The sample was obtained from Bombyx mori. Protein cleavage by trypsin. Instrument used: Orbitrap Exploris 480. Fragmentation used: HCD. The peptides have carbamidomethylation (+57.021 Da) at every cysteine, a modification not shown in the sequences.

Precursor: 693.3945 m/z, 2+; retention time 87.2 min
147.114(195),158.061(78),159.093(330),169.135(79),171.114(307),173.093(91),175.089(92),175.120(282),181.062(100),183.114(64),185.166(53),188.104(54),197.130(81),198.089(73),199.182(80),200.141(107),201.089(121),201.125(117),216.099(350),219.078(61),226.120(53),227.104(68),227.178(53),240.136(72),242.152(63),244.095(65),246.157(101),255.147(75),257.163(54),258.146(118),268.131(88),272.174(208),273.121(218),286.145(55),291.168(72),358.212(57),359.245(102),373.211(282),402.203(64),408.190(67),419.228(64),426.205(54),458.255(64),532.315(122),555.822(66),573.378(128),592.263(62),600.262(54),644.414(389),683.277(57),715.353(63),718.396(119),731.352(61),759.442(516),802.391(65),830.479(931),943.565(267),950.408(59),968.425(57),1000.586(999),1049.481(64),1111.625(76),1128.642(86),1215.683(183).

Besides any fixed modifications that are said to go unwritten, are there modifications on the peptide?
No, nothing to report.

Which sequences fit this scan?
GISQGLADATIIAR - almost certain, 99%

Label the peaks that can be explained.
y(10)+ 1000.59 | y(8)+ 830.48 | y(7)+ 759.44 | y(6)+ 644.41 | internal-SQ 216.10 | b(2)+ 171.11 | y(1)+ 175.12 | y(9)+ 943.57 | internal-SQG 273.12 | y(12)+ 1215.68 | y(5)+ 573.38 | b(3)+ 258.15 | internal-IS 201.13 | y(3)+ 359.25 | y(2)+ 246.16 | internal-AT 173.09 | y(11)+ 1128.64 | internal-II-CO 199.18 | y(11)-NH3+ 1111.63 | internal-SQ-H2O 198.09 | b(3)-H2O+ 240.14 | y(11)-H2O++ 555.82 | internal-IS-H2O 183.11 | internal-GLA 242.15 | b(5)-NH3+ 426.21 | internal-SQ-CO 188.10 | internal-II 227.18

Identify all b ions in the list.
b2 and b3.